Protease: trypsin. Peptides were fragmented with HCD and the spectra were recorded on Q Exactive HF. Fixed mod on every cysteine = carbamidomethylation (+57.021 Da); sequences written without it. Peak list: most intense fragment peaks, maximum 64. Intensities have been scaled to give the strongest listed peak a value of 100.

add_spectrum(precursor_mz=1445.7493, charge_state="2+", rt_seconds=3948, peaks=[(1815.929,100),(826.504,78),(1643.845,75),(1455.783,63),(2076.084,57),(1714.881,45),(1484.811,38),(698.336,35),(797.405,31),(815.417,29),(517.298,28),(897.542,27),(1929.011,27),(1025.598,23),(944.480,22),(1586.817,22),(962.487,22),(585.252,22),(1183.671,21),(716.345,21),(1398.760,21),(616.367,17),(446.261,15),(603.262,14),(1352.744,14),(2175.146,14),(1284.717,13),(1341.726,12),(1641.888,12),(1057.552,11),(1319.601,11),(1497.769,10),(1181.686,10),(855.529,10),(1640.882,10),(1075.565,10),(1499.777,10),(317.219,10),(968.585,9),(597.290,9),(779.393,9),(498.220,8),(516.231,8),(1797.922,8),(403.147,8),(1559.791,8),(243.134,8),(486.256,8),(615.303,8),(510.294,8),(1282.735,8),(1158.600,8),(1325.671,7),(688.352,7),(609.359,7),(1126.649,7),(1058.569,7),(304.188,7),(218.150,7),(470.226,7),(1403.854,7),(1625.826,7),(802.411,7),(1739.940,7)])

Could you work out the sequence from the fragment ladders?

The precursor's neutral mass is 2889.484 Da, given m/z 1445.7493 and charge 2+.

y series, C-terminal end first, starting from the mass of water plus a proton (19.018):
y2 218.150: +199.132 = maybe A + K; order not shown
y3 317.219: +99.069 = V
y4 446.261: +129.042 = E
y5 517.298: +71.037 = A
y6 616.367: +99.069 = V
y8 826.504: +210.137 = maybe L/I + P; order not shown
y9 897.542: +71.038 = A
y10 968.585: +71.043 = A
y11 1025.598: +57.013 = G
y12 1126.649: +101.051 = T
y13 1183.671: +57.022 = G
y14 1284.717: +101.046 = T
y? 1398.760: +114.043 = a gap consistent with N, or G + G
y? 1455.783: +57.023 = G
y? 1586.817: +131.034 = M
y? 1643.845: +57.028 = G
y? 1714.881: +71.036 = A
y? 1815.929: +101.048 = T
y? 1929.011: +113.082 = L/I
y? 2076.084: +147.073 = F
y? 2175.146: +99.062 = V
Gap between the last y ion and the whole peptide (MH+): 715.35 = a gap, not read here

b ions: N-terminus first, starting mass one proton (1.007):
b? 603.262: +602.255 = a gap, not read here
b? 716.345: +113.083 = L/I
b? 815.417: +99.072 = V
b? 962.487: +147.070 = F
b? 1075.565: +113.078 = L/I

What the steps support is <gap 602.255>LVFLTAGMG<gap 114.043>TGTGAA<gap 210.137>VAEV<gap 199.132>; they leave the rest open. L is written for L/I.

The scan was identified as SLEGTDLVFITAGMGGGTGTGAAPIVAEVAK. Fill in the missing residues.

602.255: SLEGTD, 602.255 by calculation
114.043: GG, 114.043 by calculation
210.137: PI, 210.137 by calculation
199.132: AK, 199.132 by calculation
Whole peptide: calculated 2889.479 Da, measured 2889.484.

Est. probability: 99%
Assignments:
- 1815.929: y21
- 826.504: y8
- 1643.845: y19
- 1455.783: y17
- 2076.084: y23
- 1714.881: y20
- 698.336: b7-H2O
- 797.405: b8-H2O
- 815.417: b8
- 517.298: y5
- 897.542: y9
- 1929.011: y22
- 1025.598: y11
- 944.480: b9-H2O
- 1586.817: y18
- 962.487: b9
- 585.252: b6-H2O
- 1183.671: y13
- 716.345: b7
- 1398.760: y16
- 616.367: y6
- 446.261: y4
- 603.262: b6
- 2175.146: y24
- 1284.717: y14
- 1057.552: b10-H2O
- 1075.565: b10
- 317.219: y3
- 968.585: y10
- 1797.922: y21-H2O
- 403.147: internal EGTD
- 243.134: internal LE
- 510.294: internal PIVAE
- 1158.600: b11-H2O
- 688.352: a7
- 609.359: internal PIVAEV
- 1126.649: y12
- 218.150: y2
- 470.226: b5-H2O
- 1625.826: y19-H2O